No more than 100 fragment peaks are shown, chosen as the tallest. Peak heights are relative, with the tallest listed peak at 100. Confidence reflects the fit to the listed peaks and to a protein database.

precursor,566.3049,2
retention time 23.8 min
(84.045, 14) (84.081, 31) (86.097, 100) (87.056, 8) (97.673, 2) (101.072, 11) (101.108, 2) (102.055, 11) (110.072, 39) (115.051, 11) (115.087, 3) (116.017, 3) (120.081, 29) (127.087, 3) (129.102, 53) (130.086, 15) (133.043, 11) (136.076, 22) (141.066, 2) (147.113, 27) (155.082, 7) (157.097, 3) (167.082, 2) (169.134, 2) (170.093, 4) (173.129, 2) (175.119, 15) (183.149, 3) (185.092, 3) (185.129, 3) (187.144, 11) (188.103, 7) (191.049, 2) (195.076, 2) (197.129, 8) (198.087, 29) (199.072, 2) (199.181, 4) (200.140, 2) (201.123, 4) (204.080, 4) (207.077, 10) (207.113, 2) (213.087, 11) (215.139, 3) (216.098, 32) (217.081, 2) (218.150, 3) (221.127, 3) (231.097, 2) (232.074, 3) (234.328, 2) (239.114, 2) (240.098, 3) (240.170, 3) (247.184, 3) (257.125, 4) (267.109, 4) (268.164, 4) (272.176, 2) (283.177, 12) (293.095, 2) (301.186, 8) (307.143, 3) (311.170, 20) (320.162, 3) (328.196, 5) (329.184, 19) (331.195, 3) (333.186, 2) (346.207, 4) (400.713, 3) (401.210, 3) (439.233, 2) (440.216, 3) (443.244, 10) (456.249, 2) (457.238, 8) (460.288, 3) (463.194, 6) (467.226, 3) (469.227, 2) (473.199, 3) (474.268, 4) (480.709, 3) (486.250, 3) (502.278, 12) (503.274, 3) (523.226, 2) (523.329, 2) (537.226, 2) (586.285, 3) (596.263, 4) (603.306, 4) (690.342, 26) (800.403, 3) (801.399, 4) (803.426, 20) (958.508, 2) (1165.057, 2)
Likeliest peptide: (carb)-ATIISEQQAK
Probability: 99%
Modifications: carbamylation on the N-terminus
Elemental formula: C47H82N14O18
Calculated monoisotopic mass: 1130.5932 Da
Error: +1.8 ppm
Measured neutral mass: 1130.595 Da
Annotated peaks:
84.045,immonium E-18
84.081,immonium K-17
86.097,immonium L/I
87.056,a1
101.072,immonium Q
101.108,immonium K
102.055,immonium E
115.051,b1
129.102,y1-18
130.086,y1-17
147.113,y1
187.144,internal TI-28
188.103,a2
197.129,internal TI-18
198.087,b2-18
199.072,internal SE-18
200.140,y2-18
201.123,y2-17
215.139,internal TI
216.098,b2
217.081,internal SE
218.150,y2
257.125,internal QQ
301.186,a3
311.170,b3-18
328.196,y3-18
329.184,b3
346.207,y3
457.238,y4-17
473.199,internal SEQQ
474.268,y4
586.285,y5-17
603.306,y5
690.342,y6
803.426,y7

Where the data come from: The sample was sourced from Homo sapiens. The digest was prepared with trypsin. Fragmentation: HCD.